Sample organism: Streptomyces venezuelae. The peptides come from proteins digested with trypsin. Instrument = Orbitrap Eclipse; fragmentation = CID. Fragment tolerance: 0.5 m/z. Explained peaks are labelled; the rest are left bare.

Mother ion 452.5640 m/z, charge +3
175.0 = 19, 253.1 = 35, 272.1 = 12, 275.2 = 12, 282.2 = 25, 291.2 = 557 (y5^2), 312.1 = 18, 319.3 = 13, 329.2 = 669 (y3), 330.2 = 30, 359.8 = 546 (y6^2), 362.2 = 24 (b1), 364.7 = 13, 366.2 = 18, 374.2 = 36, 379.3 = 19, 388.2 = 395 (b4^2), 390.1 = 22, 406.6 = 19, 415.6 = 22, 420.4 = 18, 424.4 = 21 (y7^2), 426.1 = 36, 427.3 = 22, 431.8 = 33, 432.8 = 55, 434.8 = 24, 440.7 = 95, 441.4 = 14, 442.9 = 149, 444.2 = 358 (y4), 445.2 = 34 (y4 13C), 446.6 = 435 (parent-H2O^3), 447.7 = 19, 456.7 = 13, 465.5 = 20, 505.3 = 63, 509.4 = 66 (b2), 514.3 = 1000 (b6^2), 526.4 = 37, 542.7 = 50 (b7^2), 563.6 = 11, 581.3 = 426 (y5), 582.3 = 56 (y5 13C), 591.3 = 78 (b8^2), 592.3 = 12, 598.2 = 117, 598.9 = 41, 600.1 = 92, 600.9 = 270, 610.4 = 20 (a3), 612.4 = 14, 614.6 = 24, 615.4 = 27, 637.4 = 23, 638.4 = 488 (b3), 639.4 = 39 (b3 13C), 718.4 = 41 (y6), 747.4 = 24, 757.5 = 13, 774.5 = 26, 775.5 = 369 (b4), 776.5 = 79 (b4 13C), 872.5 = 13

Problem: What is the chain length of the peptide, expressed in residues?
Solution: 9 residues.

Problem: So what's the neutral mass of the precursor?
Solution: First m/z − 1.00728, then × 3: 1354.670 Da.

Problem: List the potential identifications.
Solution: [TMTpro]-GFEHHDGPR (99%)

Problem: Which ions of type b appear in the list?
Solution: b1, b2, b3, b4, b6, b7 and b8.

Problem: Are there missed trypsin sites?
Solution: No, none.

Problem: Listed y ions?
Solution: y3, y4, y5, y6 and y7.